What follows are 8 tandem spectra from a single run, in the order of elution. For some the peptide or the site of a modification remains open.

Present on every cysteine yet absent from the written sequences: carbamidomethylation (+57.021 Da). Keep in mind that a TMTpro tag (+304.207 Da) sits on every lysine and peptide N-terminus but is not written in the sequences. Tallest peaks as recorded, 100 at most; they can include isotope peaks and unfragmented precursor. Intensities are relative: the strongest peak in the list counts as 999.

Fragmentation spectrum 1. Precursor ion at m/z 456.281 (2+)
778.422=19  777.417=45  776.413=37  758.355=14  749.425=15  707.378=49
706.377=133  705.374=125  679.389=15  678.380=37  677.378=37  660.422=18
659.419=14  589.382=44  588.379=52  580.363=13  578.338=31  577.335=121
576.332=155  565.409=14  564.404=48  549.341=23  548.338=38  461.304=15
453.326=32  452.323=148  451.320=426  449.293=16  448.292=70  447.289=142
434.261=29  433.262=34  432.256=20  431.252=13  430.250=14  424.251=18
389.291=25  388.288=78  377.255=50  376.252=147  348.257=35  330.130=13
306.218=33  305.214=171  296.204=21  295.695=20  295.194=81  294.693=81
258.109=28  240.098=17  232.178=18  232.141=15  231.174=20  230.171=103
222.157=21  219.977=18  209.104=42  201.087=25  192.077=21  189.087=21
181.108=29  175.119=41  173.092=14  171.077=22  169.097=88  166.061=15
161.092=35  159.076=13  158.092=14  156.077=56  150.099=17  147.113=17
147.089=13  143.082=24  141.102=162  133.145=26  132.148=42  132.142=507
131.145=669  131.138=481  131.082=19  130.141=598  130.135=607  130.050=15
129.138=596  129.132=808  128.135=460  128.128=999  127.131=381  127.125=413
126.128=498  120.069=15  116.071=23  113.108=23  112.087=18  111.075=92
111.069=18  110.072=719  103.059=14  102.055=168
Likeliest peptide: not identified

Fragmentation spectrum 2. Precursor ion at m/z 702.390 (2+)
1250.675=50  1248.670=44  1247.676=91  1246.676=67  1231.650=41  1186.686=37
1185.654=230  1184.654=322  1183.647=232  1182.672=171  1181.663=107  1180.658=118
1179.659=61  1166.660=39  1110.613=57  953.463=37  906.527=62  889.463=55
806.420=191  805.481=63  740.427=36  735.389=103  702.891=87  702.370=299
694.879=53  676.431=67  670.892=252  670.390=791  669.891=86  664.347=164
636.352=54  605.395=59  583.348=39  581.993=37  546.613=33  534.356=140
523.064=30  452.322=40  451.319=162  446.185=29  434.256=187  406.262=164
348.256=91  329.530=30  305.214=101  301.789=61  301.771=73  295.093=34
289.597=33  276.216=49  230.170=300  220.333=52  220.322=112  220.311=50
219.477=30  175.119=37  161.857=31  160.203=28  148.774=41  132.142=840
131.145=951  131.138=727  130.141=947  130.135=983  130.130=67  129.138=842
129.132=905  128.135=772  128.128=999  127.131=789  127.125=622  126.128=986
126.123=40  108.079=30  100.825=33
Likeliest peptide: ETEAAM(+15.99)K, moderate, 65%
Marked peaks:
reporter	126.123
reporter	126.128
reporter	127.125
reporter	127.131
reporter	128.128
reporter	128.135
reporter	129.132
reporter	129.138
reporter	130.130
reporter	130.135
reporter	130.141
reporter	131.138
reporter	131.145
reporter	132.142
intact tag	305.214
a1	406.262
b1	434.256
y1	451.319
y1 isotope	452.322
y2-CH4SO	534.356
y3-CH4SO	605.395
a3	636.352
b3	664.347
precursor-CH4SO++	670.390
precursor-CH4SO++ isotope	670.892
y4-CH4SO	676.431
b4	735.389
y4	740.427
b5	806.420
b6-CH4SO	889.463
b6	953.463

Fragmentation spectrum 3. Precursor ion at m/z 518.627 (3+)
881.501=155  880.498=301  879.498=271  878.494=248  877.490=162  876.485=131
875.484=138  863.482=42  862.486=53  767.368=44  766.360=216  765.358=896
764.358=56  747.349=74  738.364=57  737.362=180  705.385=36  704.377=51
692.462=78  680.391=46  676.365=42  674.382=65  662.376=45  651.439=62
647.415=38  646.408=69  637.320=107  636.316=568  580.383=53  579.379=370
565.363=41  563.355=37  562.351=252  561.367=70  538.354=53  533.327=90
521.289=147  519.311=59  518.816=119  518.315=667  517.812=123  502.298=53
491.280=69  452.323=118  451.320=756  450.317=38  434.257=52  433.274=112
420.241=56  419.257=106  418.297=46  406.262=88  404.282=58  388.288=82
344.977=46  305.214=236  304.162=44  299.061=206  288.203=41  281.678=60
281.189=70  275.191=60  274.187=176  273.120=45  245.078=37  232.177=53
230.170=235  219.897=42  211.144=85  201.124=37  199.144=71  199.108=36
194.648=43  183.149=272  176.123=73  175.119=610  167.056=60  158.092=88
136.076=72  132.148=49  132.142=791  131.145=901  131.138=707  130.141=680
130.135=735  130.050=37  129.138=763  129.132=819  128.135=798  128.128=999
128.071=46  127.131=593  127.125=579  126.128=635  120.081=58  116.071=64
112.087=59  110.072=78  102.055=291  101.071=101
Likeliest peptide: TDDEPLQK, very strong, 98%
Calculated mass: 1552.8594 Da
Bonds covered: 7 of 7
Marked peaks:
immonium Q	101.071
immonium E	102.055
reporter	126.128
reporter	127.125
reporter	127.131
reporter	128.128
reporter	128.135
reporter	129.132
reporter	129.138
reporter	130.135
reporter	130.141
reporter	131.138
reporter	131.145
reporter	132.142
reporter	132.148
y2-NH3++	281.678
intact tag	305.214
b1	406.262
y1	451.320
y1 isotope	452.323
b2	521.289
y2-H2O	561.367
y2-NH3	562.351
y2-NH3 isotope	563.355
y2	579.379
y2 isotope	580.383
b3	636.316
b3 isotope	637.320
y3	692.462
a4	737.362
a4 isotope	738.364
b4-H2O	747.349
b4	765.358
b4 isotope	766.360
b4 2nd isotope	767.368

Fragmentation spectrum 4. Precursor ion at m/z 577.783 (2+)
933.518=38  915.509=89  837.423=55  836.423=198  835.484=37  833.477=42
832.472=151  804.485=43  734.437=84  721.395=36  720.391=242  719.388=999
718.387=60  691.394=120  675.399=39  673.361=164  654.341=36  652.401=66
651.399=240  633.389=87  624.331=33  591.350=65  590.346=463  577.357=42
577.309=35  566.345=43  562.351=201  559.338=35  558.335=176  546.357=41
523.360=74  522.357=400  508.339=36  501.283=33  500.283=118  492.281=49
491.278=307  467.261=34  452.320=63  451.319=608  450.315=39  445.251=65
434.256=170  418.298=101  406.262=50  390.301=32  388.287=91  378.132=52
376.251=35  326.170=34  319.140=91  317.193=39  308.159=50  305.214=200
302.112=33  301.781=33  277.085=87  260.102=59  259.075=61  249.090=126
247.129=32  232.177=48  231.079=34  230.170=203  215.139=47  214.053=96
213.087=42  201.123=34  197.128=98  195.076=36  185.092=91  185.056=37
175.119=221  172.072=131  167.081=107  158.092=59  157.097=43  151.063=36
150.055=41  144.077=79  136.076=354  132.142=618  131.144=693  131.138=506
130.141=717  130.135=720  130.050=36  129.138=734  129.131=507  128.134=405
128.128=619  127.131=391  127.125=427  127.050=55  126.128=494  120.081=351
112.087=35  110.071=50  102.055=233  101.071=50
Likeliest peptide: unassigned
Seems to contain ions of: EGVEITM(+15.99)EAK (3+, m/z 577.65): y1 451.319, b2 491.278, y2 522.357, b3 590.346, y3 651.399, b4 719.388, b5 832.472, b6 933.518

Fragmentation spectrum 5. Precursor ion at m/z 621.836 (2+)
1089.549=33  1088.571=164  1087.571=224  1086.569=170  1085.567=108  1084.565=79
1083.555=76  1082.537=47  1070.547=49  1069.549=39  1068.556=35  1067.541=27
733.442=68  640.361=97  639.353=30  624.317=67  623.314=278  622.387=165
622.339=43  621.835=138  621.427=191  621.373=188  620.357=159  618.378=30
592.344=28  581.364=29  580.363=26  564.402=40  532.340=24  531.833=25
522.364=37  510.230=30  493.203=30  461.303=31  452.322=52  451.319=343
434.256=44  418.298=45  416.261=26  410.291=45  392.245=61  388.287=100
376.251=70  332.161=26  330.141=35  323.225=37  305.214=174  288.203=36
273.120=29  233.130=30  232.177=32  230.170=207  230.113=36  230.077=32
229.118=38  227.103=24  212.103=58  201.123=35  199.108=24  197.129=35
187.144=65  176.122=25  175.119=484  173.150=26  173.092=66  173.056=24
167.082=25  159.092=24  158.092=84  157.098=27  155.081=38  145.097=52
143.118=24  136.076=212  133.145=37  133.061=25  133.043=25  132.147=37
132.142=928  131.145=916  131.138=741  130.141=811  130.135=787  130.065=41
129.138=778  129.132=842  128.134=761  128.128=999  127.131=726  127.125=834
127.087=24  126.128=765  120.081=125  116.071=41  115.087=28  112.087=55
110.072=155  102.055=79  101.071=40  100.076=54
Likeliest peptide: SIDLYGDR, weak, 40%
Marked peaks:
immonium R-NH3	112.087
reporter	126.128
reporter	127.125
reporter	127.131
reporter	128.128
reporter	128.134
reporter	129.132
reporter	129.138
reporter	130.135
reporter	130.141
reporter	131.138
reporter	131.145
reporter	132.142
reporter	132.147
reporter	133.145
immonium Y	136.076
y1-NH3	158.092
y1	175.119
y1 isotope	176.122
y2-NH3	273.120
intact tag	305.214
y3-NH3	330.141
b1	392.245
y4-NH3	493.203
y4	510.230
precursor++	621.835
precursor++ isotope	622.339
b4	733.442
b7	1068.556

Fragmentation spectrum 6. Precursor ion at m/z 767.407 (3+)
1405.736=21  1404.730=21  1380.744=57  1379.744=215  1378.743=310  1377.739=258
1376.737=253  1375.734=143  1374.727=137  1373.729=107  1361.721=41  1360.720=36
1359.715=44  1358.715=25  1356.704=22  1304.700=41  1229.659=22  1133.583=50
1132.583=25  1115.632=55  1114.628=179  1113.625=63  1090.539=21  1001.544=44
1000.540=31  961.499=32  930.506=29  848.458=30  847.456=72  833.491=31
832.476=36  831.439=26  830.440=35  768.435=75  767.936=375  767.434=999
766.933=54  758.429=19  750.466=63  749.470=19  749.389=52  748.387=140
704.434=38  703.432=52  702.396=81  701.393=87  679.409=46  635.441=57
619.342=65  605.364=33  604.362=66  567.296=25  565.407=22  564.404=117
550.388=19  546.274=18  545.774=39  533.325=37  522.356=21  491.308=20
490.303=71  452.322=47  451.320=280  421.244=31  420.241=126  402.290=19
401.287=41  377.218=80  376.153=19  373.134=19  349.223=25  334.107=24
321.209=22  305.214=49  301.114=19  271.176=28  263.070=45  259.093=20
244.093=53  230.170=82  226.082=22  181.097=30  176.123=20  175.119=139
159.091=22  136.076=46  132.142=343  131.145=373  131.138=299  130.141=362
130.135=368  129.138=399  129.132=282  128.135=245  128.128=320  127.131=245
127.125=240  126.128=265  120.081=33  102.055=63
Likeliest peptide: not identified
Seems to contain ions of: DLAVEGNEIIR (2+, m/z 766.93): y1 175.119, y3 401.287, b2 533.325, b3 604.362, y6 701.393, b4 703.432, y7 830.440, b5 832.476, y9 1000.540, y10 1113.625, b8 1132.583

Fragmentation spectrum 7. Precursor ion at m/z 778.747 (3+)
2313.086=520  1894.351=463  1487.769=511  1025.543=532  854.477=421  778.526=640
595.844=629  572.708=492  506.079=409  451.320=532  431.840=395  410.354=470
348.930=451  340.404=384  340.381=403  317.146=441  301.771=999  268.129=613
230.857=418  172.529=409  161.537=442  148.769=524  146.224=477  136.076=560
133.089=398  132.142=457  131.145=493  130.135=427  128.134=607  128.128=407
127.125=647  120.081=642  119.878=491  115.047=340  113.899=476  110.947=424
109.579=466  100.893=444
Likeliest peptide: not identified

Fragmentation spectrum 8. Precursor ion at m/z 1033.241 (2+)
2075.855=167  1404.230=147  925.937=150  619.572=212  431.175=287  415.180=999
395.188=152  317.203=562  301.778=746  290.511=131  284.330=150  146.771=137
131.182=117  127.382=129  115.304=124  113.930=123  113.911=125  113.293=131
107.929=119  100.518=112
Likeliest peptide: not identified

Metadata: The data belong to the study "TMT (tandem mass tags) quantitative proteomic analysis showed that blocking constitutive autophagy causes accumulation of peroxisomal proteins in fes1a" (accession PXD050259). The sample was obtained from Arabidopsis thaliana. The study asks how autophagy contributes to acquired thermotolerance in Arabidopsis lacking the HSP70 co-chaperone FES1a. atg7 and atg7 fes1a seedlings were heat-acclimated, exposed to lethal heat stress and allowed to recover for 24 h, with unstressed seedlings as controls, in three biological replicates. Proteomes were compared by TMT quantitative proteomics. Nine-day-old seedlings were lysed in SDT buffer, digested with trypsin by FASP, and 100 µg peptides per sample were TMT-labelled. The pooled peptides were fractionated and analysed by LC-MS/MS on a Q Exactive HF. Peptides were produced with trypsin as the protease. For these measurements the instrument was Q Exactive HF and fragmentation was done by HCD.